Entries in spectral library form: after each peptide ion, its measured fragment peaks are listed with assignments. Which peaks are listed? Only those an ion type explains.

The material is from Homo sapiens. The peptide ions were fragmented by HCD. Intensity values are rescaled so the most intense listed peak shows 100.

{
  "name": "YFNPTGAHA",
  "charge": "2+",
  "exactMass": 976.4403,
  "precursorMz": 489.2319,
  "peak_list": [[283.146,100,"a2"],[136.077,93,"imm. Y"],[553.277,68,"y6"],[667.320,36,"y7"],[227.116,34,"y2"],[120.082,28,"imm. F"],[311.141,25,"b2"],[355.175,16,"y4"],[456.224,13,"y5"],[277.142,11,"y6++"],[464.228,11,"internal PTGAH"],[535.267,11,"y6-H2O"],[649.309,8,"y7-H2O"],[814.390,8,"y8"],[110.072,8,"imm. H"],[650.296,7,"y7-NH3"],[262.121,6,"internal FN"],[327.170,4,"internal PTGA"],[438.213,4,"y5-H2O"],[209.105,4,"y2-H2O"],[298.154,4,"y3"],[199.109,4,"internal PT"]]
}
Confidence: 0.99

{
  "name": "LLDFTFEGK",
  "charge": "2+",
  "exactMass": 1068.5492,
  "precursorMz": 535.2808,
  "peak_list": [[843.388,100,"y7"],[199.180,55,"a2"],[227.175,22,"b2"],[956.466,14,"y8"],[728.359,13,"y6"],[342.202,9,"b3"],[581.293,8,"y5"],[480.244,5,"y4"],[204.134,4,"y2"],[825.371,3,"y7-H2O"],[333.175,2,"y3"],[315.166,1,"y3-H2O"],[364.149,1,"internal DFT"]]
}
Confidence: 0.99

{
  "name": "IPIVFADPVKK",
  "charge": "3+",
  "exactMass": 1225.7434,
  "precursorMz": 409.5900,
  "peak_list": [[183.150,100,"a2"],[471.332,99,"y4"],[211.146,76,"b2"],[236.170,74,"y4++"],[120.082,65,"imm. F"],[129.103,64,"y1-H2O"],[804.466,64,"y7"],[903.536,57,"y8"],[371.897,46,"y10+++"],[310.214,42,"internal PIV"],[185.166,34,"internal IV-CO"],[657.396,33,"y6"],[643.346,27,"internal PIVFAD"],[147.114,26,"y1"],[275.209,25,"y2"],[557.843,25,"y10++ iso1"],[457.283,24,"internal PIVF"],[557.343,24,"y10++"],[528.323,19,"internal PIVFA"],[130.087,18,"y1-NH3"],[219.152,16,"internal VF-CO"],[586.361,16,"y5"],[325.226,16,"internal PVK"],[402.738,15,"y7++"],[213.161,14,"internal IV"],[374.279,13,"y3"],[452.270,13,"y8++"],[247.146,13,"internal VF"],[169.135,13,"internal PV-CO"],[197.130,11,"internal PV"],[423.298,11,"b4"],[433.211,11,"internal VFAD"],[570.367,10,"b5"],[334.142,5,"internal FAD"],[257.198,5,"y2-H2O"],[228.172,5,"internal VK"],[187.073,5,"internal AD"]]
}
Confidence: 0.99

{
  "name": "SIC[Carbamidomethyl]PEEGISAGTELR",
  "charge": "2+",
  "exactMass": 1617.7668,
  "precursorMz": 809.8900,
  "peak_list": [[733.380,100,"y7"],[1258.622,71,"y12"],[903.484,44,"y9"],[646.351,40,"y6"],[575.314,38,"y5"],[629.813,36,"y12++"],[227.102,20,"internal PE"],[356.143,18,"internal PEE"],[1032.518,17,"y10"],[288.201,16,"y2"],[240.133,16,"internal GIS-H2O"],[361.151,13,"b3"],[175.118,13,"y1"],[1161.568,11,"y11"],[258.144,11,"internal GIS"],[846.469,10,"y8"],[413.165,10,"internal PEEG"],[199.107,6,"internal PE-CO"],[518.292,4,"y4"],[201.121,4,"b2"],[1014.527,4,"y10-H2O"]]
}
Confidence: 0.99

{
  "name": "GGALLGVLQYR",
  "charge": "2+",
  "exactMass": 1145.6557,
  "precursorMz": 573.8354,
  "peak_list": [[735.415,100,"y6"],[848.499,37,"y7"],[299.171,35,"b4"],[579.325,31,"y4"],[271.176,26,"a4"],[384.261,21,"a5"],[185.128,17,"internal AL"],[186.087,16,"b3"],[466.241,13,"y3"],[412.255,12,"b5"],[143.118,11,"internal LG-CO"],[157.134,11,"internal AL-CO"],[175.119,11,"y1"],[678.396,11,"y5"],[338.182,9,"y2"],[550.336,5,"b7-H2O"],[568.346,4,"b7"],[171.113,4,"internal LG"],[469.278,3,"b6"],[718.387,3,"y6-NH3"]]
}
Confidence: 0.99